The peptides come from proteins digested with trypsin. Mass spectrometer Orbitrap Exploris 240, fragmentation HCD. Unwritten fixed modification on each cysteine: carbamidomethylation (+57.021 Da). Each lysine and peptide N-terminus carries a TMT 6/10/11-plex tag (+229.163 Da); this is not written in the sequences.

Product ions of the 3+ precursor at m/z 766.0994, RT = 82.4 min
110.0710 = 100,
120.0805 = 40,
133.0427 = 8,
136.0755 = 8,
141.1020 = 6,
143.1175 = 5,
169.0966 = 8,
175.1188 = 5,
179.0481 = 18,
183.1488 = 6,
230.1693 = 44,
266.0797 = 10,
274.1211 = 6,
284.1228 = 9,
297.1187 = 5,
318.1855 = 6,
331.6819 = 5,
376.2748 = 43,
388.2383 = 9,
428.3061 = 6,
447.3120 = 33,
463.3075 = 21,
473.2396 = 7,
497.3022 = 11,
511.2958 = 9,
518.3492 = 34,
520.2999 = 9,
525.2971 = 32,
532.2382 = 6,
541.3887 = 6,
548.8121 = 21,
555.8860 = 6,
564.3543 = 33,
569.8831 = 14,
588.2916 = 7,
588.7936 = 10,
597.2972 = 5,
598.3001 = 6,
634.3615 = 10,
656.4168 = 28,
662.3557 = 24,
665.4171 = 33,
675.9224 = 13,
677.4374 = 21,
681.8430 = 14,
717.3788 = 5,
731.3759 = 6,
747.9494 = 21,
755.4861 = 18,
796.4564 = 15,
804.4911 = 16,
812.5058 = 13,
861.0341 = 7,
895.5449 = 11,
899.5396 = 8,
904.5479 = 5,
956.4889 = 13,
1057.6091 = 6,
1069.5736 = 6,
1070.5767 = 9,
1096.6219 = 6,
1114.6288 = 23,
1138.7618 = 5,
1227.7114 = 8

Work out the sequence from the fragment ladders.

The precursor's neutral mass is 2295.276 Da, given m/z 766.0994 and charge 3+.

The y series is read from the C-terminus and starts from water plus a proton (19.018):
y1 376.2748: +357.2570 = K(+229.16)
y2 447.3120: +71.0372 = A
y3 518.3492: +71.0372 = A
y4 665.4171: +147.0679 = F
y5 796.4564: +131.0393 = M
y6 956.4889: +160.0325 = C(+57.02)
y7 1069.5736: +113.0847 = L/I
How far from the last y ion to MH+? 1226.71 = a gap that this step does not resolve

b ladder, read from the N-terminal end, beginning with a proton (1.007):
b2 428.3061: +427.2988 = maybe V + V, after taking off the terminal +229.16
b3 541.3887: +113.0826 = L/I
b4 656.4168: +115.0281 = D
b5 755.4861: +99.0693 = V
b6 812.5058: +57.0197 = G
b7 899.5396: +87.0338 = S
b9 1057.6091: +158.0695 = a gap consistent with A + S, or G + T
b10 1114.6288: +57.0197 = G
b11 1227.7114: +113.0826 = L/I

From these steps alone: <427.2988>LDVGS<158.0695>GLLCMFAAK. L is written for L/I.

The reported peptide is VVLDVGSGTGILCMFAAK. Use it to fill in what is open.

Gap 427.2988 -> [+229.1629]-VV (427.300)
Gap 158.0695 -> GT (158.069)
Its calculated mass is 2295.274 Da, and the precursor gives 2295.276.

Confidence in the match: near certain
Peak identities: {"120.08": "immonium F", "133.04": "immonium C(cam)", "230.17": "tag ion", "376.27": "y1+", "428.31": "b2+", "447.31": "y2+", "518.35": "y3+", "541.39": "b3+", "656.42": "b4+", "662.36": "y10-NH3++", "665.42": "y4+", "755.49": "b5+", "796.46": "y5+", "812.51": "b6+", "899.54": "b7+", "956.49": "y6+", "1057.61": "b9+", "1069.57": "y7+", "1096.62": "b10-H2O+", "1114.63": "b10+", "1227.71": "b11+"}